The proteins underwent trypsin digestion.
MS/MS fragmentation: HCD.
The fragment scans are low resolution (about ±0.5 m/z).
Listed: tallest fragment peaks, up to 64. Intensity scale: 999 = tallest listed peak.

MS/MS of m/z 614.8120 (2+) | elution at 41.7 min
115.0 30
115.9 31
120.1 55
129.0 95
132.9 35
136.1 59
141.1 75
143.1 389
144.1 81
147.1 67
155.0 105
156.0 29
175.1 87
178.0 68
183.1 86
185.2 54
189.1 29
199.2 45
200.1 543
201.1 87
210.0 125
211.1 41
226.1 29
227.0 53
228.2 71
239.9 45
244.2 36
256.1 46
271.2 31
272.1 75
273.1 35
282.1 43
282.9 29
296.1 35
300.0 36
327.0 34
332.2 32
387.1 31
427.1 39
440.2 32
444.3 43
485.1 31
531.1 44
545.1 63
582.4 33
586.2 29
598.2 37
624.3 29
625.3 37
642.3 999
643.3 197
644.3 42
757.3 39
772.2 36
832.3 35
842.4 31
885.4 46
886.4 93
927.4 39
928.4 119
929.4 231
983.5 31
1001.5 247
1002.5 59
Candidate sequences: {"NIDEDPGTVLR": 0.98}
Formula: C51H85N15O20; Precursor error: -0.1 ppm; Intensity explained: 47%; Cleavages seen: 6 of 10; Measured neutral mass: 1227.609 Da; Termini: one end was not made by the enzyme; Order not fixed by the main ion series: N1-I2, P6-T8, V9-L10
Ions assigned:
115.0 30 unknown
115.9 31 unknown
120.1 55 unknown
129.0 95 unknown
132.9 35 unknown
136.1 59 unknown
141.1 75 unknown
143.1 389 unknown
144.1 81 unknown
147.1 67 unknown
155.0 105 unknown
156.0 29 unknown
175.1 87 y1
178.0 68 unknown
183.1 86 unknown
185.2 54 unknown
189.1 29 unknown
199.2 45 unknown
200.1 543 a2
201.1 87 unknown
210.0 125 b2-H2O
211.1 41 unknown
226.1 29 unknown
227.0 53 unknown
228.2 71 b2
239.9 45 unknown
244.2 36 unknown
256.1 46 unknown
271.2 31 y2-NH3
272.1 75 unknown
273.1 35 unknown
282.1 43 unknown
282.9 29 unknown
296.1 35 unknown
300.0 36 unknown
327.0 34 unknown
332.2 32 unknown
387.1 31 unknown
427.1 39 unknown
440.2 32 unknown
444.3 43 unknown
485.1 31 unknown
531.1 44 unknown
545.1 63 unknown
582.4 33 unknown
586.2 29 unknown
598.2 37 unknown
624.3 29 y6-H2O
625.3 37 y6-NH3
642.3 999 y6
643.3 197 y6 isotope
644.3 42 unknown
757.3 39 y7
772.2 36 unknown
832.3 35 unknown
842.4 31 b8
885.4 46 unknown
886.4 93 y8
927.4 39 unknown
928.4 119 unknown
929.4 231 unknown
983.5 31 unknown
1001.5 247 y9
1002.5 59 y9 isotope